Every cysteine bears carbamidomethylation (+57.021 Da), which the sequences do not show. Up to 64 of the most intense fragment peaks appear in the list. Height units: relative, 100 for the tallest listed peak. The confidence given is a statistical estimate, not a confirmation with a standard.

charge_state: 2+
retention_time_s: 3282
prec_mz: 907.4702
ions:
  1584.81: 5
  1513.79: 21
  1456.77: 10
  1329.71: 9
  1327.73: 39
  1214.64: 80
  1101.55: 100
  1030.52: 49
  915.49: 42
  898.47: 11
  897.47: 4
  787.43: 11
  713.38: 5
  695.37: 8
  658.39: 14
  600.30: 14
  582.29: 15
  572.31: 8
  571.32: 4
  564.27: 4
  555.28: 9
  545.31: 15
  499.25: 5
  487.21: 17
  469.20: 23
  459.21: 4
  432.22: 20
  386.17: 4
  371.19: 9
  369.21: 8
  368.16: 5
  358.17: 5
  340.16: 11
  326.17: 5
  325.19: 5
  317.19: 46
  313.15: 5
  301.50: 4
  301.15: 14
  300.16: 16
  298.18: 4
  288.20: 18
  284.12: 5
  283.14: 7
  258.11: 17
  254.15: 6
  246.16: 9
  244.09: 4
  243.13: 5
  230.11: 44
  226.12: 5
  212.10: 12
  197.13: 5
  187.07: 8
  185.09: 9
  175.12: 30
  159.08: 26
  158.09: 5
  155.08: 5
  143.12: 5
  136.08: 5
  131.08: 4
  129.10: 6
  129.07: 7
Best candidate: TGAAGELLADQELLDAAR
ID confidence: very high, 99%
Next best: none
Monoisotopic mass: 1812.9218 Da
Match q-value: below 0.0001
Neutral mass: 1812.926 Da
Fragment matches:
y1	175.12
y2	246.16
y3	317.19
y4	432.22
y5	545.31
y6	658.39
y7	787.43
y8	915.49
y9	1030.52
y10	1101.55
y11	1214.64
y12	1327.73
y13	1456.77
y14	1513.79
b2	159.08
b3	230.11
b4	301.15
b5	358.17
b6	487.21
b7	600.30
b8	713.38
y1-NH3	158.09
y8-H2O	897.47
b3-H2O	212.10
b4-H2O	283.14
b5-H2O	340.16
b6-H2O	469.20
b7-H2O	582.29
b8-H2O	695.37
a2	131.08
a7	572.31
prec-H2O++	898.47
internal GA	129.07
internal GE	187.07
internal EL	243.13
internal DQ	244.09
internal QE	258.11
internal GEL	300.16
internal QEL	371.19

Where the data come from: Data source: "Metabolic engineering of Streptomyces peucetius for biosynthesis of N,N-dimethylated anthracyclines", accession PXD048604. Biological source: Streptomyces peucetius subsp. caesius. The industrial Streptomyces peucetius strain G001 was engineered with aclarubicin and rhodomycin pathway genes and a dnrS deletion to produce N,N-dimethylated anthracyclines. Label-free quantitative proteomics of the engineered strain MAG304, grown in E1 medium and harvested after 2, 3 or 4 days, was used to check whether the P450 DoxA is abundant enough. Cleaved with trypsin. The measurements used Q Exactive HF as the mass spectrometer and HCD for fragmentation.